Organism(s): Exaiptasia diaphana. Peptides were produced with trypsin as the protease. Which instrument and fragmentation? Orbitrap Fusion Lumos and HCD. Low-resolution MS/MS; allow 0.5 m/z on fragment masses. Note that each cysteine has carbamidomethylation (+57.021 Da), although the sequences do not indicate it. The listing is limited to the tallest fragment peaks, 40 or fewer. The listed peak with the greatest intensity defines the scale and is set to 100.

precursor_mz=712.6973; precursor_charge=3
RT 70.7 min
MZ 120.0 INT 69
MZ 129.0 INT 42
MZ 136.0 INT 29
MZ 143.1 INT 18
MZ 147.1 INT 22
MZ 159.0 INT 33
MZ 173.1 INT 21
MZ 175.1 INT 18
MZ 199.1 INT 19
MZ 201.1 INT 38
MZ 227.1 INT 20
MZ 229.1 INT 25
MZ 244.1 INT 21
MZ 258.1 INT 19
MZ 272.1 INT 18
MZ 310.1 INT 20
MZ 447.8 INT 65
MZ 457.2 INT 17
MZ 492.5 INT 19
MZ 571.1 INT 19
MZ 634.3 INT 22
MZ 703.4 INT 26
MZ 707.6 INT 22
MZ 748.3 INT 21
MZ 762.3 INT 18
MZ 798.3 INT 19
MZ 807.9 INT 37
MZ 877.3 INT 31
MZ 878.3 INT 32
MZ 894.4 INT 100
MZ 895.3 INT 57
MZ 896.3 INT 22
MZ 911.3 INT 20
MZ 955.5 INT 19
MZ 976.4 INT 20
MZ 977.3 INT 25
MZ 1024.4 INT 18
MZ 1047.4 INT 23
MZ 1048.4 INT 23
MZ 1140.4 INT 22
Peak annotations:
- 175.1: y_1+ +R
- 894.4: y_8+
- 447.8: y_8++
- 798.3: y_15++
- 955.5: y_17++ +WQ
- 227.1: b_2+ +IL
- 748.3: b_14++
- 229.1: y_2-NH3+
- 911.3: b_8-H2O+
- 199.1: a_2+
- 159.0: W immonium
- 895.3: y_8+ isotope
Proposed peptides:
1) ILWQGSEDLSIPGVEHEAR: tentative
Precursor neutral mass: 2135.070 Da